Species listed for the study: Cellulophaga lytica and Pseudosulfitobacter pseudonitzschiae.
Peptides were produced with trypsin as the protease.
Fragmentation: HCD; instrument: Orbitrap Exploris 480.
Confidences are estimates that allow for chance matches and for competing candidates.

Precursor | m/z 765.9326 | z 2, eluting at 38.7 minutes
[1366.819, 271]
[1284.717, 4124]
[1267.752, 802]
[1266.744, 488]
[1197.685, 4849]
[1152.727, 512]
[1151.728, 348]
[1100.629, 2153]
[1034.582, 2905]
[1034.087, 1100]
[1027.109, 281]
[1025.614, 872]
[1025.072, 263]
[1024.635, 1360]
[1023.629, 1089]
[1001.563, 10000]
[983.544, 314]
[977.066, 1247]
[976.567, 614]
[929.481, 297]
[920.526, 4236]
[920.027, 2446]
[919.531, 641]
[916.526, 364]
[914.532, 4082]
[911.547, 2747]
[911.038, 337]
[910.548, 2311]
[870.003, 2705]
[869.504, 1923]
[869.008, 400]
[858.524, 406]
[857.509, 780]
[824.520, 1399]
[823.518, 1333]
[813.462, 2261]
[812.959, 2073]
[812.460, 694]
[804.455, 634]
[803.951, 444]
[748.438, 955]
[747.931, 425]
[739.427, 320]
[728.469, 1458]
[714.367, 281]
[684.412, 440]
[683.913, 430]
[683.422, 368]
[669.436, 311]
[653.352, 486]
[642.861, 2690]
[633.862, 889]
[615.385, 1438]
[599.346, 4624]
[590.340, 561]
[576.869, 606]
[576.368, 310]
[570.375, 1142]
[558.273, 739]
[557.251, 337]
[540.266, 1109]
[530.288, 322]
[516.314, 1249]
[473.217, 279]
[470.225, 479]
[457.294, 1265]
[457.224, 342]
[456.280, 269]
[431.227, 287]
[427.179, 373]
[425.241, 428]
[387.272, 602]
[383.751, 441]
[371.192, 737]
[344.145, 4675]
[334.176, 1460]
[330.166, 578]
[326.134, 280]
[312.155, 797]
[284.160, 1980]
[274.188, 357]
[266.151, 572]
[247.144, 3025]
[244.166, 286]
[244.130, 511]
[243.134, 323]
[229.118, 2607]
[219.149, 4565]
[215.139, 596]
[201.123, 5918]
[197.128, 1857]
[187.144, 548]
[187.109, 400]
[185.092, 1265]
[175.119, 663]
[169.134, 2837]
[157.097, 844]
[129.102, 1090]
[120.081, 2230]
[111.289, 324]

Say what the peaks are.
175.119 [y1], 274.188 [y2], 387.272 [y3], 516.314 [y4], 615.385 [y5], 728.469 [y6], 857.509 [y7], 914.532 [y8], 1001.563 [y9], 1100.629 [y10], 1197.685 [y11], 599.346 [y11^2], 1284.717 [y12], 642.861 [y12^2], 247.144 [b2], 334.176 [b3], 431.227 [b4], 983.544 [y9-H2O], 590.340 [y11-H2O^2], 633.862 [y12-H2O^2], 219.149 [a2], 244.130 [internal VSG], 266.151 [internal VSP-H2O], 284.160 [internal VSP], 371.192 [internal SPVS], 470.225 [internal PVSGE], 120.081 [imm(F)]

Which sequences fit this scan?
FVSPVSGELVEIVR
Estimated confidence: 99%
Likely co-fragmented peptide: DLDLTIEEVDKLSGPVIGRPK (3+), giving 229.118 [b2], 244.166 [y2], 344.145 [b3], 558.273 [b5], 570.375 [y5], 669.436 [y6], 823.518 [y8], 910.548 [y9], 1023.629 [y10], 1151.728 [y11]